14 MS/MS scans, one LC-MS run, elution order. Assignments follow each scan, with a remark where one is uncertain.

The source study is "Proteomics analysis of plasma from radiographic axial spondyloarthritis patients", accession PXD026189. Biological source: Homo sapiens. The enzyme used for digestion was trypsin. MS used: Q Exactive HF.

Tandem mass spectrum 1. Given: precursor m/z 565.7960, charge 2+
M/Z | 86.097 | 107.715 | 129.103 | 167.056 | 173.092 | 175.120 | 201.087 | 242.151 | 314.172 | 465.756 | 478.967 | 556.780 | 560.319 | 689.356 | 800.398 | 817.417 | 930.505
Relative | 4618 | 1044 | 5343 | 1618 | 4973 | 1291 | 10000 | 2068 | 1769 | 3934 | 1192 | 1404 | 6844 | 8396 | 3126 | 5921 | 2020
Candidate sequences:
- AELQEGARQ[Deamidated]K (0.80)
Interpreted peaks: 86.097 Imm-L/I, 129.103 y1-H2O, 173.092 a2, 201.087 b2, 242.151 LQ internal, 314.172 b3, 465.756 y8^2+, 556.780 parent-H2O^2+, 560.319 y5, 689.356 y6, 800.398 y7-NH3, 817.417 y7, 930.505 y8

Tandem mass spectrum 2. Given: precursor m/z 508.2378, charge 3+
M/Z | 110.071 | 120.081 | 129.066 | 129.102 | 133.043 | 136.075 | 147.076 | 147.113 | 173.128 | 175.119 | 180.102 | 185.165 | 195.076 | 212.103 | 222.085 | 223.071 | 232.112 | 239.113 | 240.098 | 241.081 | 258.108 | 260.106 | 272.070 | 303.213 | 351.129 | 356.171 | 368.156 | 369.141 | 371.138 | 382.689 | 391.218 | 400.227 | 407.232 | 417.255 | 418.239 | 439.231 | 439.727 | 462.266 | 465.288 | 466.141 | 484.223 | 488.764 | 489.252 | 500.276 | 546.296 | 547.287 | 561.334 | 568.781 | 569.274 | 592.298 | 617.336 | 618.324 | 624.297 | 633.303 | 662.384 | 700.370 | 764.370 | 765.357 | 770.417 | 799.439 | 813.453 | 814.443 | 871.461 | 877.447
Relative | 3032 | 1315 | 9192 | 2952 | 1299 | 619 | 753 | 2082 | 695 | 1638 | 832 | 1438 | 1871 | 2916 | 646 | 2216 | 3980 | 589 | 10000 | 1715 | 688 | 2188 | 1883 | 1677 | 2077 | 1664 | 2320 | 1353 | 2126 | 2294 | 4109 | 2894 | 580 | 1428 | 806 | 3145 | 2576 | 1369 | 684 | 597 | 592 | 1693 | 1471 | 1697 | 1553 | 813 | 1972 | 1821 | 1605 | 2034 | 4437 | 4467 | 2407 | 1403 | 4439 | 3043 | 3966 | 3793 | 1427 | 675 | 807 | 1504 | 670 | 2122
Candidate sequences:
- EQQ[Deamidated]C[Carbamidomethyl]VIM[Oxidation]AENRK (0.90)
Calculated monoisotopic mass: 1521.6916 Da | Mass error: +0.0 ppm | Matched intensity: 41% | Stretches of unproven order: E1-Q2
Interpreted peaks: 129.102 y1-H2O, 133.043 Imm-C(cam), 147.113 y1, 240.098 b2-H2O, 241.081 b2-NH3, 258.108 b2, 303.213 y2, 369.141 b3-H2O, 382.689 y6^2+, 400.227 y3-NH3, 407.232 y7-CH4SO^2+, 417.255 y3, 439.231 y7^2+, 488.764 y8^2+, 546.296 y4, 568.781 y9^2+, 617.336 y5, 624.297 y10-H2O^2+, 633.303 y10^2+, 700.370 y6-CH4SO, 764.370 y6, 813.453 y7-CH4SO, 877.447 y7

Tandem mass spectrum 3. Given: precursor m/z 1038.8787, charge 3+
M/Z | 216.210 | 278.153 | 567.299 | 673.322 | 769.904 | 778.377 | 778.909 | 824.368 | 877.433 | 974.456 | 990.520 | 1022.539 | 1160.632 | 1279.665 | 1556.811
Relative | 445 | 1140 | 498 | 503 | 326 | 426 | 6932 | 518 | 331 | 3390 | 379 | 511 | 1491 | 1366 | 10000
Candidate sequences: unknown

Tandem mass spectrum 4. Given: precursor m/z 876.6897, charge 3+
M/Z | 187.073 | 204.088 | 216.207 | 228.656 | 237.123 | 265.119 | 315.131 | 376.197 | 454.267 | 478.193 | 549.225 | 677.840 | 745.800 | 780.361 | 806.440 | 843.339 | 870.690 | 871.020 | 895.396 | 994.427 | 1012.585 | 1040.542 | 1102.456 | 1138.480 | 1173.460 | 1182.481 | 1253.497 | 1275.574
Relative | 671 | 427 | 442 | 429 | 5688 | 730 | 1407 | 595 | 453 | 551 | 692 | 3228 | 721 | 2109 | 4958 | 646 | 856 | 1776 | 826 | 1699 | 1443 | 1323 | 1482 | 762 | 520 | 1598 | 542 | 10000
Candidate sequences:
- TYC[Carbamidomethyl]SEPEKVDKDNEDFQESNR and a potassium ion in place of a proton (+37.956 Da), position not fixed by the fragments (0.40)
Interpreted peaks: 237.123 a2, 265.119 b2, 376.197 y3, 745.800 b12^2+, 780.361 y6, 870.690 parent-H2O^3+, 871.020 parent-NH3^3+, 895.396 y7, 994.427 y16^2+, 1102.456 y18^2+, 1138.480 y9, 1182.481 y19^2+, 1253.497 y10

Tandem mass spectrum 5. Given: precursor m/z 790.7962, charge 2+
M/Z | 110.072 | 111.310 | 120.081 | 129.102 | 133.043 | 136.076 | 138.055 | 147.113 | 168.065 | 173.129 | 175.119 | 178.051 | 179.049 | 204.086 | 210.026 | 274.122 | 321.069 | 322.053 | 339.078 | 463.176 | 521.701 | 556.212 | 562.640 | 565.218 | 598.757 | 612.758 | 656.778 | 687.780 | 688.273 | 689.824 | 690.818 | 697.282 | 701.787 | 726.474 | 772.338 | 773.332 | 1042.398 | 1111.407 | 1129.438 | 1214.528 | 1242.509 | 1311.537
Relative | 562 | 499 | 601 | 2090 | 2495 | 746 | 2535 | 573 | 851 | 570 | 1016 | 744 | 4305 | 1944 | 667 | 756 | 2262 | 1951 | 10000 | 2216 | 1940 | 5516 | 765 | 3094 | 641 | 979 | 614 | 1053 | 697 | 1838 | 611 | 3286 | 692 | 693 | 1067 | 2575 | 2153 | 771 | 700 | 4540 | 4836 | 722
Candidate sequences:
- C[Pyro-carbamidomethyl]YRPHC[Carbamidomethyl]GQSLC[Carbamidomethyl]C[Carbamidomethyl] (0.70)
Interpreted peaks: 110.072 Imm-H, 133.043 Imm-C(cam), 136.076 Imm-Y, 179.049 y1, 274.122 LC[Carbamidomethyl] internal, 321.069 y2-H2O, 339.078 y2, 463.176 b3, 521.701 b8^2+, 556.212 b9-H2O^2+, 565.218 b9^2+, 612.758 b10-H2O^2+, 697.282 b5, 701.787 b11^2+, 1042.398 b8, 1111.407 b9-H2O, 1129.438 b9, 1242.509 b10

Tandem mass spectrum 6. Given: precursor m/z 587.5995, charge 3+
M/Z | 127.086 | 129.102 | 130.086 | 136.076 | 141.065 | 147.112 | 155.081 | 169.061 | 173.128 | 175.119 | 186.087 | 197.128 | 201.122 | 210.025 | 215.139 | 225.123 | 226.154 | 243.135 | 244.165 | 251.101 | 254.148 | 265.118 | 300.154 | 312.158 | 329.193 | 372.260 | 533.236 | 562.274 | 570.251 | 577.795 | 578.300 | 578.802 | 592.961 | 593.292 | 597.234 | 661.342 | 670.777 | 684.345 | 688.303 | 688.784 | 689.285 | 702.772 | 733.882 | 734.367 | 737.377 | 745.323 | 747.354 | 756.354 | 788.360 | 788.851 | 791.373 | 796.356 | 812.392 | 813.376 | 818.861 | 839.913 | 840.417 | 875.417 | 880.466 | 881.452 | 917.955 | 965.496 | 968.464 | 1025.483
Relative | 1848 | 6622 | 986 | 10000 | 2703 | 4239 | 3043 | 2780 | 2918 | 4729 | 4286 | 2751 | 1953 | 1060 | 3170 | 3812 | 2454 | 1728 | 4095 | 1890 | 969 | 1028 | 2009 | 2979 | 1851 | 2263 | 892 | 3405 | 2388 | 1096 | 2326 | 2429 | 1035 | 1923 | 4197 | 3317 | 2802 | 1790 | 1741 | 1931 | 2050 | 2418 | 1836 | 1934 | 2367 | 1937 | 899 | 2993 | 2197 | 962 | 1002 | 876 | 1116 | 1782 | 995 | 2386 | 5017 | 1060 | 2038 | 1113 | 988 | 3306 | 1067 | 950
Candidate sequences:
- ANTVQEATFQM[Oxidation]ELPK plus a calcium ion in place of two protons (+37.947 Da), site not determined (0.40)
Interpreted peaks: 129.102 y1-H2O, 130.086 y1-NH3, 147.112 y1, 169.061 b2-NH3, 186.087 b2, 226.154 y2-H2O, 244.165 y2, 688.303 y11^2+, 756.354 y13-CH4SO^2+, 788.360 y13^2+

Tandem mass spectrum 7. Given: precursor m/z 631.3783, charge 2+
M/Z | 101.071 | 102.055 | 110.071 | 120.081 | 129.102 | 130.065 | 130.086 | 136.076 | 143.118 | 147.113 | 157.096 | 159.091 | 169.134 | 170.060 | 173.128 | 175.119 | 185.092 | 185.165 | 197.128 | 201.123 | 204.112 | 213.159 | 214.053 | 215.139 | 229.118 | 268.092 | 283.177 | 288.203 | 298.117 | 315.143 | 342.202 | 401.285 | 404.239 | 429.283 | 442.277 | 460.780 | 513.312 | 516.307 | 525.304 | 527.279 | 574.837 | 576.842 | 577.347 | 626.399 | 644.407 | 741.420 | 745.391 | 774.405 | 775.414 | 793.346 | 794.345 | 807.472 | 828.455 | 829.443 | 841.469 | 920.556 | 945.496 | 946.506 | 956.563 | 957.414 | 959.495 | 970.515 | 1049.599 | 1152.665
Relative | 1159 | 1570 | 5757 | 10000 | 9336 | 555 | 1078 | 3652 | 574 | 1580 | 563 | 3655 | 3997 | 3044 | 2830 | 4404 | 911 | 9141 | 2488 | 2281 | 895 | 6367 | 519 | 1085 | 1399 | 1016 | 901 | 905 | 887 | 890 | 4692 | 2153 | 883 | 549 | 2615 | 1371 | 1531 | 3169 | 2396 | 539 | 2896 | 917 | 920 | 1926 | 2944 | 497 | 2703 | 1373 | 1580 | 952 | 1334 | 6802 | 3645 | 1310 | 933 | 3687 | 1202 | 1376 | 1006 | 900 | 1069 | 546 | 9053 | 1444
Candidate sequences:
- IVQ[Deamidated]IYKDLLR (0.99)
Calculated monoisotopic mass: 1260.7442 Da | Mass error: -1.7 ppm | Matched intensity: 43% | Source protein: Afamin (AFM, P43652) | Species: Homo sapiens | Stretches of unproven order: K6-D7
Interpreted peaks: 136.076 Imm-Y, 175.119 y1, 185.165 a2, 201.123 VQ[Deamidated]-CO internal, 213.159 b2, 229.118 VQ[Deamidated] internal, 288.203 y2, 342.202 b3, 401.285 y3, 404.239 y6^2+, 460.780 y7^2+, 525.304 y8^2+, 574.837 y9^2+, 626.399 y5-H2O, 644.407 y5, 807.472 y6, 920.556 y7, 1049.599 y8

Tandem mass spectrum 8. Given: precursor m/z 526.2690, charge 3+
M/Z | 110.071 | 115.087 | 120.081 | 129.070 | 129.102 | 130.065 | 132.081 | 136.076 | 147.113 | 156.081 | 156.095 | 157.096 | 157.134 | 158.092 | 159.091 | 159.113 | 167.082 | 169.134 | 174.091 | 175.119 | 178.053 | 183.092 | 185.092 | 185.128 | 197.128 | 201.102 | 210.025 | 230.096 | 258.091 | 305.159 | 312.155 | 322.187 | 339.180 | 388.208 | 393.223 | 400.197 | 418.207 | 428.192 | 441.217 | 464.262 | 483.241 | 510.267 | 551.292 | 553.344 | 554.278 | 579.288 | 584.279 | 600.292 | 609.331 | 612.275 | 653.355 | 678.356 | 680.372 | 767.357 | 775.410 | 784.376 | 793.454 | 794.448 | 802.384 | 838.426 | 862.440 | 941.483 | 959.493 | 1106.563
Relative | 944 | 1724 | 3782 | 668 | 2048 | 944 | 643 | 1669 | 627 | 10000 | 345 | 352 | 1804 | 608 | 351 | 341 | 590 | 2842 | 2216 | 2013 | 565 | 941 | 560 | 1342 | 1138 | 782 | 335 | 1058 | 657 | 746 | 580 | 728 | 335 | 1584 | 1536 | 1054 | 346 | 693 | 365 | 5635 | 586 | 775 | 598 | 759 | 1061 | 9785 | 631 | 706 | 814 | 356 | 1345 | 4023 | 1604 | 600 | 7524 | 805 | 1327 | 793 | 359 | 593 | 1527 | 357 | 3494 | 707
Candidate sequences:
- [Acetyl]-WKNFPSPVDAAFR (0.90)
Calculated monoisotopic mass: 1575.7834 Da | Mass error: +1.1 ppm | Matched intensity: 56% | Source protein: Hemopexin (HPX, P02790) | Species: Homo sapiens | Stretches of unproven order: W1-N3
Interpreted peaks: 120.081 Imm-F, 157.096 PS-CO internal, 158.092 y1-NH3, 159.091 Imm-W, 167.082 PS-H2O internal, 169.134 PV-CO internal, 175.119 y1, 185.092 PS internal, 197.128 PV internal, 201.102 a1, 305.159 y2-NH3, 312.155 PVD internal, 322.187 y2, 339.180 b2-H2O, 388.208 y7^2+, 393.223 y3, 441.217 b7-H2O^2+, 464.262 y4, 579.288 y5, 584.279 b10-NH3^2+, 600.292 b4-H2O, 678.356 y6, 775.410 y7, 784.376 b6-H2O, 802.384 b6, 862.440 y8, 941.483 y9-H2O, 959.493 y9, 1106.563 y10

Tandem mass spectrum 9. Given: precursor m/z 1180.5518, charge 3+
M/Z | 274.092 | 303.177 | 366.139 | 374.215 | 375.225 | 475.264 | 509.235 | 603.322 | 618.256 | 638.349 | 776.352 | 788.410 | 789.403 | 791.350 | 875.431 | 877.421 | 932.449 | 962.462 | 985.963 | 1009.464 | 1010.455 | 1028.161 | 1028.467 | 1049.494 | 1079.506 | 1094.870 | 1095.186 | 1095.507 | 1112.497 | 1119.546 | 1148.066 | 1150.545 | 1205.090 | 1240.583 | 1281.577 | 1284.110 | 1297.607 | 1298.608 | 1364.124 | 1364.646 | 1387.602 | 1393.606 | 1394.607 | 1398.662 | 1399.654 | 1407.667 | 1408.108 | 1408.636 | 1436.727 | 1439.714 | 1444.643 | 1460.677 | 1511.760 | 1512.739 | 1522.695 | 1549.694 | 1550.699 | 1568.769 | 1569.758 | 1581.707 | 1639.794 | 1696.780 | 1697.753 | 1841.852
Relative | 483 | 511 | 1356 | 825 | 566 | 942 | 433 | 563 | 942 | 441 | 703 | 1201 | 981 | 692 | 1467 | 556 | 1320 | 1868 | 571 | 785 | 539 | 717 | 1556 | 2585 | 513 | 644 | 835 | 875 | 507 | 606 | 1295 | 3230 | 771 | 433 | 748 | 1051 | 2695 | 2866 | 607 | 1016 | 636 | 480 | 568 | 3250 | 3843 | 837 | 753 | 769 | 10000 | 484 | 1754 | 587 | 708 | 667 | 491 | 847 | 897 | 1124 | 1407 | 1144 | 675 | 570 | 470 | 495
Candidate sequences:
- EKSLGPNSC[Carbamidomethyl]SANGPGLYLIHGPNLYC[Carbamidomethyl]YSDVEK (0.90)
Calculated monoisotopic mass: 3538.6497 Da | Mass error: -4.6 ppm | Matched intensity: 28% | Source protein: Hemopexin (HPX, P02790) | Species: Homo sapiens | Cleavage: one end was not made by the enzyme | Stretches of unproven order: E1-N7, G15-L16, Y17-I19, P22-D29, V30-K32
Interpreted peaks: 375.225 y3, 776.352 b16-H2O^2+, 791.350 y13^2+, 985.963 y16^2+, 1119.546 y19^2+, 1148.066 y20^2+, 1205.090 y21^2+, 1240.583 y22^2+, 1284.110 y23^2+, 1364.124 y24^2+, 1387.602 y11, 1398.662 y25-H2O^2+, 1399.654 b14, 1407.667 y25^2+, 1444.643 y12, 1569.758 b16, 1581.707 y13, 1696.780 y31-H2O^2+

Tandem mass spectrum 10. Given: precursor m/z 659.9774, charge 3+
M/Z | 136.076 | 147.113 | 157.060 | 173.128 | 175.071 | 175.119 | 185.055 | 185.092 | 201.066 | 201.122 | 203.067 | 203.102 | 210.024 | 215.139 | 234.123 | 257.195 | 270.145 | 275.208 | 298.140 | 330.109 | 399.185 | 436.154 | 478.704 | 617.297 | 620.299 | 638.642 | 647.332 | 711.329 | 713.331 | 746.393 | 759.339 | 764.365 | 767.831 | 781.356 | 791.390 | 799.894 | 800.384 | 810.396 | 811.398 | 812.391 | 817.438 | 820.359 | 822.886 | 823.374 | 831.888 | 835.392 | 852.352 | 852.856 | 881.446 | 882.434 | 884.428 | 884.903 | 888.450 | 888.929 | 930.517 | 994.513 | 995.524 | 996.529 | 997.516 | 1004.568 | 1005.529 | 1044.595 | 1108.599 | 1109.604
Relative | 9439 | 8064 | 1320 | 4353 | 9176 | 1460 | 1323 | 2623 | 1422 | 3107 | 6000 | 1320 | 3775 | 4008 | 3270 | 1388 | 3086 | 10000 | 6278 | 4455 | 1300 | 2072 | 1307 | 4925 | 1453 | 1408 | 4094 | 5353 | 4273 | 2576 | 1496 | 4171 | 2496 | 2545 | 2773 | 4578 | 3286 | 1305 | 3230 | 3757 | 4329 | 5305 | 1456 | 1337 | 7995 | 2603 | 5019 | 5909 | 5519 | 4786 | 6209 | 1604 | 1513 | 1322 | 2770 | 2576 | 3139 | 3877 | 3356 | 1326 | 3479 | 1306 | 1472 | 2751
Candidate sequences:
- DSITTWEILAVSM[Oxidation]SDKK and a potassium ion in place of a proton (+37.956 Da), position not fixed by the fragments (0.90)
Source protein: Complement C3 (C3, P01024) | Species: Homo sapiens
Interpreted peaks: 147.113 y1, 175.071 a2, 185.055 b2-H2O, 203.067 b2, 257.195 y2-H2O, 275.208 y2, 298.140 b3-H2O, 399.185 b4-H2O, 638.642 parent-CH4SO^3+, 647.332 y6-CH4SO, 711.329 y6, 781.356 y13^2+, 799.894 y14-CH4SO^2+, 810.396 y7, 817.438 y8-CH4SO, 822.886 y14-H2O^2+, 823.374 y14-NH3^2+, 831.888 y14^2+, 881.446 y8, 888.450 y15^2+, 930.517 y9-CH4SO, 994.513 y9, 995.524 y9 iso1, 996.529 y9 iso2

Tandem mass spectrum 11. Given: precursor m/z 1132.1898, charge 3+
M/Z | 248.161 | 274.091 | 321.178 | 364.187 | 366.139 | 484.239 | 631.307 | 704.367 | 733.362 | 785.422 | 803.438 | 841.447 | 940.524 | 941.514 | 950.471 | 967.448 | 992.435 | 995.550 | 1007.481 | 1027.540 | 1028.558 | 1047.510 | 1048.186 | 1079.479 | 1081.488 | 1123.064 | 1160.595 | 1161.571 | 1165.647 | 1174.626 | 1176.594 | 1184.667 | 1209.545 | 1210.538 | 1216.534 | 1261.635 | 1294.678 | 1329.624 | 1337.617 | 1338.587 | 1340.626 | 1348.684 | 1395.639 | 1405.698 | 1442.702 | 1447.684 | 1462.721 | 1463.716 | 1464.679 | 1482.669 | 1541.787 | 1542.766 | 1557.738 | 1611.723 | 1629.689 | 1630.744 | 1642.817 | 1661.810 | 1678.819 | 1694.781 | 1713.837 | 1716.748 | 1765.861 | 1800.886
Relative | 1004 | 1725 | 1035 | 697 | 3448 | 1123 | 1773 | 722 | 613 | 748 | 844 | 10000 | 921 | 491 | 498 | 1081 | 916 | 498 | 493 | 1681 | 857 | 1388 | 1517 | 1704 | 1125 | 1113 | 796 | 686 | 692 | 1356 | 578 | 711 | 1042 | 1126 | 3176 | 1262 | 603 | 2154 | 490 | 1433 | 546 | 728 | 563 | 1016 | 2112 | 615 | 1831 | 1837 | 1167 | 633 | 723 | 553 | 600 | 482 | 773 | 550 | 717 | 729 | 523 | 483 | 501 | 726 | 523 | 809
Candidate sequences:
- DLTSLGHNENQ[Deamidated]QGSFSSQGGSSFSVPIFYSSK as its M+1 isotope (0.85)
Calculated monoisotopic mass: 3392.5433 Da | Matched intensity: 46% | Source protein: Complement component C6 (C6, P13671) | Species: Homo sapiens | Stretches of unproven order: D1-E9, S17-Q18, P26-I27, S30-K32
Interpreted peaks: 321.178 y3, 364.187 y6-NH3^2+, 484.239 y4, 631.307 y5, 841.447 y7, 940.524 y8, 967.448 b9, 1027.540 y9, 1081.488 b10, 1174.626 y10, 1210.538 b11, 1261.635 y11, 1338.587 b12, 1348.684 y12, 1395.639 b13, 1405.698 y13, 1462.721 y14, 1463.716 y14 iso1, 1482.669 b14, 1611.723 b15-H2O, 1629.689 b15, 1630.744 y31-H2O^2+, 1716.748 b16

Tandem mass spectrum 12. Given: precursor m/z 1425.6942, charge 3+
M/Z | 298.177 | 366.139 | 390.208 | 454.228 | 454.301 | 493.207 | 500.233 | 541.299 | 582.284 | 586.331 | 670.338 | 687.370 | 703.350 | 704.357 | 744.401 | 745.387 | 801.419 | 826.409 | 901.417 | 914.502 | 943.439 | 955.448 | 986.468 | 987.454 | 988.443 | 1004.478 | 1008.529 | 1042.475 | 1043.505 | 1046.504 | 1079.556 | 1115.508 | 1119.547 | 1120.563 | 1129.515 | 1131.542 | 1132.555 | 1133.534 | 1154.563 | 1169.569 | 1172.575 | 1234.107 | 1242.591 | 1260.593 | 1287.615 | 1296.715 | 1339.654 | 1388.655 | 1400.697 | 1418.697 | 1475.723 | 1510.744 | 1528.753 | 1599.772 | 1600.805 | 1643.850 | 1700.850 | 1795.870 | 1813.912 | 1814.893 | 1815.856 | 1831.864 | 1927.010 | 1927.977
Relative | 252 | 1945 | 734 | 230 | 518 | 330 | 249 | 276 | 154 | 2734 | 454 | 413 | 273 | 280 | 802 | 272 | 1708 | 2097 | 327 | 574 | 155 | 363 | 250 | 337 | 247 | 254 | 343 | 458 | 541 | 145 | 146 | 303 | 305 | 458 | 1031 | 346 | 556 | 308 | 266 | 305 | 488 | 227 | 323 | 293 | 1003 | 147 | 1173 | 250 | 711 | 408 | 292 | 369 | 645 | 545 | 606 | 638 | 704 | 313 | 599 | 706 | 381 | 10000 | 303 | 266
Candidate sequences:
- QGQ[Deamidated]IIYNWQGAQSTQ[Deamidated]DEVAASAILTAQLDEELGGTPVQSR (0.40)
- Q[Deamidated]GQIIYNWQGAQSTQDEVAASAILTAQLDEELGGTPVQSR as its M+1 isotope (0.30)
- Q[Deamidated]GQIIYNWQGAQSTQ[Deamidated]DEVAASAILTAQLDEELGGTPVQSR (0.20)
Source protein: Gelsolin (GSN, P06396) | Species: Homo sapiens
Interpreted peaks (best match): 298.177 TPV internal, 390.208 y3, 541.299 b5, 586.331 y5, 687.370 y6, 704.357 b6, 744.401 y7, 801.419 y8, 914.502 y9, 986.468 b8-H2O, 987.454 b8-NH3, 1004.478 b8, 1115.508 b9-NH3, 1132.555 b9, 1154.563 y11-H2O, 1172.575 y11, 1242.591 b11-H2O, 1260.593 b11, 1287.615 y12, 1388.655 b12, 1400.697 y13, 1510.744 y14-H2O, 1528.753 y14, 1599.772 y15, 1700.850 y16, 1813.912 y17, 1927.010 y18

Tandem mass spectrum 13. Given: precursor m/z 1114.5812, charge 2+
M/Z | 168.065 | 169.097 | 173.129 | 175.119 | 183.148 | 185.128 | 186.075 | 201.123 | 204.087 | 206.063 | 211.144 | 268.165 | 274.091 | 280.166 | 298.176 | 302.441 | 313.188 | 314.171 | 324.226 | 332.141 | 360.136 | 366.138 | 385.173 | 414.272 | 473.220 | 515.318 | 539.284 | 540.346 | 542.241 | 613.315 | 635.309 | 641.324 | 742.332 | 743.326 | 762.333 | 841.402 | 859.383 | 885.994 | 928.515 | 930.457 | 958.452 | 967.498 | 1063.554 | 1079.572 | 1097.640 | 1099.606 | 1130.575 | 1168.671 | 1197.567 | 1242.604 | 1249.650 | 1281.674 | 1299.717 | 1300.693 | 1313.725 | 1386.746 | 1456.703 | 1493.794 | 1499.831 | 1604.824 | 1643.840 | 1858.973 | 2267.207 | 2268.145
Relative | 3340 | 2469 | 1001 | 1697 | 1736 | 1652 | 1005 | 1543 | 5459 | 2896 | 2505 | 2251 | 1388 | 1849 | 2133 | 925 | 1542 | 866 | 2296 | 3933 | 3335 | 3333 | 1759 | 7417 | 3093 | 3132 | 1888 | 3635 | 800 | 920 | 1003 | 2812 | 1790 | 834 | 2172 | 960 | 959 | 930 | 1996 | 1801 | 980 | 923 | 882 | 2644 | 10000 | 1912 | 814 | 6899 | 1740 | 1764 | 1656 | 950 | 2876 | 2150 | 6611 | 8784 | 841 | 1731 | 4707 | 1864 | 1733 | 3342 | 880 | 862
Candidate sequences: none found

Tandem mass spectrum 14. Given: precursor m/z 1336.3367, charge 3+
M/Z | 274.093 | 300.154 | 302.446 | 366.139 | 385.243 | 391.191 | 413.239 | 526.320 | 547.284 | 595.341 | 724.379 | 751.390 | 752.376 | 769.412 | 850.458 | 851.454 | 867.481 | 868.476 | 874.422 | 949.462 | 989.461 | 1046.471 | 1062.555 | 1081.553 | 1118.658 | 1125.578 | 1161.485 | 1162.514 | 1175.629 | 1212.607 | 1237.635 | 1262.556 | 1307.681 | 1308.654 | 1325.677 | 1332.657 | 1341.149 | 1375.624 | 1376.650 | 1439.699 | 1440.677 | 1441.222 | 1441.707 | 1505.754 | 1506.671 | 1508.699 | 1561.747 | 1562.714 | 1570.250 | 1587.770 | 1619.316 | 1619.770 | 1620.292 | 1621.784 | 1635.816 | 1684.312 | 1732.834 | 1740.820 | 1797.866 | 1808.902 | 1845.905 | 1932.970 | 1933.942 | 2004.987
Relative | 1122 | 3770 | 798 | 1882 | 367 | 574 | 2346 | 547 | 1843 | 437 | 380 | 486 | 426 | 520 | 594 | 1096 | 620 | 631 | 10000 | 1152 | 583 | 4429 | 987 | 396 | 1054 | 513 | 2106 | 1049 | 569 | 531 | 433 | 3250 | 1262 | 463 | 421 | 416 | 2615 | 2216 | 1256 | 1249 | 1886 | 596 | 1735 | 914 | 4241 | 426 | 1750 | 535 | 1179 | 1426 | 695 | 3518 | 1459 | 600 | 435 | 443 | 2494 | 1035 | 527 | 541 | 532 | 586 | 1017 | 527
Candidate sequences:
- GIEILNQ[Deamidated]VQESLPELSNHASILIMLTDGDPTEGVTDR as its M+1 isotope (0.65)
- GIEILNQ[Deamidated]VQESLPELSN[Deamidated]HASILIMLTDGDPTEGVTDR (0.20)
A deamidated peptide is hard to tell from a heavier isotope of the unmodified one.
Source protein: Inter-alpha-trypsin inhibitor heavy chain H1 (ITIH1, P19827) | Species: Homo sapiens
Interpreted peaks (best match): 300.154 b3, 385.243 a4, 391.191 y3, 413.239 b4, 526.320 b5, 547.284 y5, 751.390 b7-H2O, 752.376 b7-NH3, 769.412 b7, 850.458 b8-H2O, 851.454 b8-NH3, 868.476 b8, 874.422 y8, 989.461 y9, 1046.471 y10, 1125.578 b10, 1161.485 y11, 1212.607 b11, 1262.556 y12, 1307.681 b12-H2O, 1308.654 b12-NH3, 1325.677 b12, 1332.657 y25-NH3^2+, 1341.149 y25^2+, 1375.624 y13, 1441.222 y27^2+, 1505.754 y28^2+, 1506.671 y14, 1619.316 y30^2+, 1619.770 y15, 1732.834 y16, 1740.820 y32^2+, 1845.905 y17, 1932.970 y18